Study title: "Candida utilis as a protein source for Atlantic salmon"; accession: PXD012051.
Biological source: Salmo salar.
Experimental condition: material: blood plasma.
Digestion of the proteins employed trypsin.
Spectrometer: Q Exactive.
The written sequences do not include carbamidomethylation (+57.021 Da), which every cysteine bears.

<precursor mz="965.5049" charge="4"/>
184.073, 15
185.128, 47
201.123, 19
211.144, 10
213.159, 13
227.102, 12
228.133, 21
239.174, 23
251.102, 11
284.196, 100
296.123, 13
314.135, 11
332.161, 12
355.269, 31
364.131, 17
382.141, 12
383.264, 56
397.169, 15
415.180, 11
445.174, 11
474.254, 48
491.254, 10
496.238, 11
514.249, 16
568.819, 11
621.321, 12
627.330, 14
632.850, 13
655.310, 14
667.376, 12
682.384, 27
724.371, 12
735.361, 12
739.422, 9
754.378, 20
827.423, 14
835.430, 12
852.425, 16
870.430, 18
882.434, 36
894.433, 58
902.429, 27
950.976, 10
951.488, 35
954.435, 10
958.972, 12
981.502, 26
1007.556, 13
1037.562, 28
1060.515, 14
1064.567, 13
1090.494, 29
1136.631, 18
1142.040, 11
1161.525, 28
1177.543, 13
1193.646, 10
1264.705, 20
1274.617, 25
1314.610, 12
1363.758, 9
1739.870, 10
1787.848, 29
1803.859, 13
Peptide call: LAVVPEM(+15.99)APVVQVLVYSM(+15.99)LPSETVIAHSMNFPTEK 0.90
Modified residues: oxidation on M7 and oxidation on M18
Chemical formula: C174H280N40O52S3
Monoisotopic mass: 3857.9657 Da
Precursor error: +6.4 ppm
Share of listed intensity explained: 47%
Backbone bonds with an ion: 13 of 34
Protein: Alpha-2-macroglobulin (LOC106580921, A0A1S3NRT6)
Location: 544-578
Neutral mass: 3857.990 Da
Order not shown by the fragments: L1-A2, P5-A8, P9-Q12, V13-M18, P20-V24, H27-M29, P32-K35
Explained peaks:
ion	m/z
y4	474.25
y5	621.32
y6	735.36
y9	1090.49
y10	1161.53
y11	1274.62
y16	1787.85
y16++	894.43
y17++	950.98
y23+++	870.43
b2	185.13
b3	284.20
b4	383.26
b8	827.42
a4	355.27
internal PSE-H2O	296.12
internal PSE	314.14
internal PSET	415.18
internal PEM(+15.99)A	445.17
internal PSETV	514.25
internal PSETVI	627.33